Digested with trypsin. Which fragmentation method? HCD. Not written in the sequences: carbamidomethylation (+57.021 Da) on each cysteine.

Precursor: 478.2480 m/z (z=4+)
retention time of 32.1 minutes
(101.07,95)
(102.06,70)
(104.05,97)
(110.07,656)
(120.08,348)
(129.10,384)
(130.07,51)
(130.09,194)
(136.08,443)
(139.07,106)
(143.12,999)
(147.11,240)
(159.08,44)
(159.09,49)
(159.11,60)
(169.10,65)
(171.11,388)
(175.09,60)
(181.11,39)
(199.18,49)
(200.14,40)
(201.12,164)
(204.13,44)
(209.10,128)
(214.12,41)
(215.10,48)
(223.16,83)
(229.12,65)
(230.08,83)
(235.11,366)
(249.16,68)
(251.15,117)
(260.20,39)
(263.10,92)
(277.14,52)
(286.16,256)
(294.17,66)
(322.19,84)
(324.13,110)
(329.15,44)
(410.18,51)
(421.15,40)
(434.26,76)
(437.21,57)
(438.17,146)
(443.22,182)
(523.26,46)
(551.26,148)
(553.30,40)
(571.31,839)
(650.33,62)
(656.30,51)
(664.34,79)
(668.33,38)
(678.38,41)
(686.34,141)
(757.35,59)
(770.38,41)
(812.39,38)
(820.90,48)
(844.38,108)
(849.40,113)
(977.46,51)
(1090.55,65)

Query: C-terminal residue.
K, that is, lysine.

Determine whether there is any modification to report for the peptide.
Yes. The peptide carries the following: deamidation on N12.

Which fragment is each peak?
147.11 y(1) +K, 434.26 y(3) +RM, 571.31 y(4) +H, 286.16 y(4)(2+), 686.34 y(5) +N(deam), 849.40 y(6) +Y, 977.46 y(7) +Q, 1090.55 y(8) +L, 820.90 y(13)(2+), 171.11 b(2) +VA, 129.10 y(1)-18, 130.09 y(1)-17, 553.30 y(4)-18, 812.39 y(13)-17(2+), 143.12 a(2), 181.11 int AH-28, 209.10 int AH, 214.12 int VN, 223.16 int HL-28, 230.08 int ND, 251.15 int HL, 294.17 int HR, 322.19 int AHL, 324.13 int DAH, 329.15 int VND, 437.21 int DAHL, 438.17 int NDAH, 101.07 immonium Q, 104.05 immonium M, 110.07 immonium H, 136.08 immonium Y

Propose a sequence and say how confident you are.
{"VAVNDAHLLQYN(deam)HRMK": "confident"}

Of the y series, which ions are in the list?
y1, y3, y4, y5, y6, y7, y8 and y13.

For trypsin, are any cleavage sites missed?
After R14; 1 in total.